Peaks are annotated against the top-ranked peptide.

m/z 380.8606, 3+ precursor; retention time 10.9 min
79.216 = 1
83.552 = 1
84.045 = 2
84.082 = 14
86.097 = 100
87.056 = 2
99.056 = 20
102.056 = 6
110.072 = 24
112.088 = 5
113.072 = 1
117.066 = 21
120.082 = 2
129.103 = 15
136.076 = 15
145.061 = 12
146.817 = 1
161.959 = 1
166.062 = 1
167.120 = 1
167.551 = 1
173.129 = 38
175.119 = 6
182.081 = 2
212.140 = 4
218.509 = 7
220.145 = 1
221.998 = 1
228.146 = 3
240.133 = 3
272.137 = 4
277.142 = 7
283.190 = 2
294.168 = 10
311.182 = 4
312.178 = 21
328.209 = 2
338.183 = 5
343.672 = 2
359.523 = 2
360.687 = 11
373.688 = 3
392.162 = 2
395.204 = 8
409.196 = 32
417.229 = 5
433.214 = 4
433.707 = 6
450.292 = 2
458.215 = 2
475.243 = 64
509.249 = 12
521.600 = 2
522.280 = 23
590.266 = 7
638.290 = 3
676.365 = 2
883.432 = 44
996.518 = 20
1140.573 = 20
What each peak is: 182.081: y1 +Y, 338.183: y2 +R, 475.243: y3 +H, 590.266: y4 +D, 373.688: y5++ +R, 883.432: y6 +H, 996.518: y7 +I, 145.061: b2 +GS, 395.204: b4 +IH, 458.215: y3-NH3, 433.214: y6-H2O++, 433.707: y6-NH3++, 240.133: b3-H2O, 117.066: a2, 1140.573: parent, 272.137: int(RD), 294.168: int(HR), 409.196: int(HRD), 522.280: int(IHRD), 86.097: imm(L/I), 110.072: imm(H), 112.088: imm(R-NH3), 136.076: imm(Y)
Top hit: GSIHRDHRY
Match confidence: 0.99
Calculated monoisotopic mass: 1139.5584 Da
Precursor mass error: +1.3 ppm
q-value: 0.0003
From protein: E3 ubiquitin-protein ligase UBR2 (UBR2, Q8IWV8)
Residues whose order the peaks leave open: G1-S2

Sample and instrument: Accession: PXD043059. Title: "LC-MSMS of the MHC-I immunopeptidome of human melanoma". Species of origin: Homo sapiens. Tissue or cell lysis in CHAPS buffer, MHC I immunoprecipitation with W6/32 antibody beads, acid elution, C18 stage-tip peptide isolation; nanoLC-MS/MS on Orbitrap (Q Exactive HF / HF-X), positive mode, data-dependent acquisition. Recorded for this sample: extract: MHC class I immunoprecipitated peptides. No protease was added before measurement.